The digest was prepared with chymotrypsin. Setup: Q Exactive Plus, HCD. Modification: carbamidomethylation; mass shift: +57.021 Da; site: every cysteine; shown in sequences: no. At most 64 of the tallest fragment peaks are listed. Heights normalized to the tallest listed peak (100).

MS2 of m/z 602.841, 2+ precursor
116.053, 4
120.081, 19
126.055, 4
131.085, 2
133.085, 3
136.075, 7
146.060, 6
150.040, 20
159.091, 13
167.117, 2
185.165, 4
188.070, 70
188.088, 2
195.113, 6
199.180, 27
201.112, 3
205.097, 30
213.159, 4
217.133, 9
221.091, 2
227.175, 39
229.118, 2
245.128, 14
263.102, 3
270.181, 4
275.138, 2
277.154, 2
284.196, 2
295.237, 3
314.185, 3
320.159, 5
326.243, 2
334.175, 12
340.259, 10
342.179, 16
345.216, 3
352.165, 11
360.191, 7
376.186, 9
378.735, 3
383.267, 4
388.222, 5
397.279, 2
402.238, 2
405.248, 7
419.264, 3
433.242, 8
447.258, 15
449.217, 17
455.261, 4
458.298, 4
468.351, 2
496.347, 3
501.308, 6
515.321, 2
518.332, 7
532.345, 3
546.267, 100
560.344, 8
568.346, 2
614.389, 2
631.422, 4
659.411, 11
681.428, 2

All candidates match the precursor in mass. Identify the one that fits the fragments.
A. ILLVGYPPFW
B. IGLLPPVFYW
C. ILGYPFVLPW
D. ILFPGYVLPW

Option A. The number of matched b and y ions is 8 for A, 3 for B, 4 for C and 2 for D.

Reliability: 99%
Peak identities:
205.10 → y1
352.17 → y2
449.22 → y3
546.27 → y4
227.18 → b2
340.26 → b3
496.35 → b5
659.41 → b6
199.18 → a2
468.35 → a5
167.12 → internal-PP-CO
185.17 → internal-LV-CO
195.11 → internal-PP
213.16 → internal-LV
217.13 → internal-PF-CO
221.09 → internal-GY
245.13 → internal-PF
270.18 → internal-LVG
320.16 → internal-VGY
326.24 → internal-LLV
342.18 → internal-PPF
383.27 → internal-LLVG
433.24 → internal-LVGY
120.08 → immonium F
136.08 → immonium Y
159.09 → immonium W